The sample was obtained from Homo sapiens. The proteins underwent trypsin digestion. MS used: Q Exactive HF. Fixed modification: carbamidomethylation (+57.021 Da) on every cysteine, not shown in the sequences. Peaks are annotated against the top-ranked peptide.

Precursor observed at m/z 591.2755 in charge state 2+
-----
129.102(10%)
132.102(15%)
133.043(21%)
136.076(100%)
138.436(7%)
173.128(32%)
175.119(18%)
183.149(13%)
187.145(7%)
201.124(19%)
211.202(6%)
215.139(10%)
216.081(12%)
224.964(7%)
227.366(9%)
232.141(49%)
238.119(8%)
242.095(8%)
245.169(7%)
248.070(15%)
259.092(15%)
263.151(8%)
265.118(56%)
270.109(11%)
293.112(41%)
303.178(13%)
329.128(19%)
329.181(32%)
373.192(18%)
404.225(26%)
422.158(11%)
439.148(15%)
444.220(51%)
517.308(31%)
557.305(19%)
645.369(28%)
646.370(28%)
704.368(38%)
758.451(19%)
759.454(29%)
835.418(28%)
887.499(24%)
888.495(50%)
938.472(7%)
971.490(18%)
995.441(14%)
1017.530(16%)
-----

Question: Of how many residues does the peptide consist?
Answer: Number of residues: 10.

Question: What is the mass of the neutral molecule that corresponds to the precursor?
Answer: Result 1180.536 Da; calc: (m/z − 1.00728) × 2.

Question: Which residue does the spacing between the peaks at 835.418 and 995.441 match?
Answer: Observed 160.023, residue mass 160.031, matched to cysteine (C) with carbamidomethylation.

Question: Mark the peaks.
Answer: 444.220 (y4) | 232.141 (y2) | 704.368 (y6) | 835.418 (y7) | 133.043 (imm C(cam)) | 329.128 (b3-H2O) | 557.305 (y5) | 175.119 (y1) | 439.148 (int CMF) | 995.441 (y8) | 270.109 (int PDG)

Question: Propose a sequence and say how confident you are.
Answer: VSCMFIPDGR, confident, 99%
Likely interfering peptide: YEELQITAGR (2+, m/z 590.30): 293.112 (b2) | 303.178 (y3) | 404.225 (y4) | 422.158 (b3) | 517.308 (y5) | 645.369 (y6) | 758.451 (y7) | 887.499 (y8)